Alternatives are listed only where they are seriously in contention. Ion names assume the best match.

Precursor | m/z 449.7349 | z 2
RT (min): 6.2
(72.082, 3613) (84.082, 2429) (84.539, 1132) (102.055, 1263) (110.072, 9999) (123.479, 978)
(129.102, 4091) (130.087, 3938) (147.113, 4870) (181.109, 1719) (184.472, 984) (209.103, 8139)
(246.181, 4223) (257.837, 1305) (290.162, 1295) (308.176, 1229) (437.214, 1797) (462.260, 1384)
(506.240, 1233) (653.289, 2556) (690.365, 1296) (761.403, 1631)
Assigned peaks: 110.072 = imm. H, 209.103 = b2, 147.113 = y1, 246.181 = y2, 129.102 = y1-H2O, 130.087 = y1-NH3, 72.082 = imm. V, 653.289 = b6, 84.082 = imm. K-NH3, 437.214 = b4, 181.109 = a2, 761.403 = y7, 462.260 = y4, 690.365 = y6, 290.162 = b3-H2O, 102.055 = imm. E, 506.240 = b5-H2O
Matches: {"HAVESEVK": "near certain"}
Modified residues: none; Molecular formula: C38H63N11O14; Calculated mass: 897.4556 Da; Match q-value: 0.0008; Protein: Exoenzyme T (exoT, Q9I788); Taxon: Pseudomonas aeruginosa; Observed mass: 897.455 Da

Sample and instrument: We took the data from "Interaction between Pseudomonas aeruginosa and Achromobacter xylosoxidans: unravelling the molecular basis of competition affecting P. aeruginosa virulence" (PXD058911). Species listed for the study: Pseudomonas aeruginosa and Achromobacter xylosoxidans. Proteins were run briefly into SDS-PAGE, excised as a single band, trypsin-digested, and the peptides analysed label-free by LC-MS/MS on a Q Exactive HF. The peptides come from proteins digested with trypsin. The data come from Q Exactive HF.